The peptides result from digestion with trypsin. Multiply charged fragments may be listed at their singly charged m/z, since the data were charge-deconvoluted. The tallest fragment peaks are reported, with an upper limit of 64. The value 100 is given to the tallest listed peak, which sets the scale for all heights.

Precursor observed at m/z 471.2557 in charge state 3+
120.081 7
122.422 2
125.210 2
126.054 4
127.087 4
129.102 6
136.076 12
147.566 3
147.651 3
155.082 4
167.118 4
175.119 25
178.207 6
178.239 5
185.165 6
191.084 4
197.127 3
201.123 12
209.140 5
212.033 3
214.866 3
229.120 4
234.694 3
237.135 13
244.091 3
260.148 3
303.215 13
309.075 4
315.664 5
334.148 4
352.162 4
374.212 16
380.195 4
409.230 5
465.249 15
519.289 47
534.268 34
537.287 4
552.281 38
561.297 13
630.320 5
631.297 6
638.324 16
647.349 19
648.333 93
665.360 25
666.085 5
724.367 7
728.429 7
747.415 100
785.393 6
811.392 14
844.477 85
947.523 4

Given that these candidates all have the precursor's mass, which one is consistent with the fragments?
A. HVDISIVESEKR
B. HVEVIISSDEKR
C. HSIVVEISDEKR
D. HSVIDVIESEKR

A, that is, HVDISIVESEKR.

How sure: 0.99
Assignments:
175.119  y1
201.123  int(IS)
209.140  a2
229.120  int(DI)
237.135  b2
260.148  y4++
303.215  y2
315.664  y5-H2O++
334.148  b3-H2O
352.162  b3
465.249  b4
519.289  y4
534.268  b5-H2O
552.281  b5
630.320  y5-H2O
647.349  b6-H2O
648.333  y5
665.360  b6
947.523  y8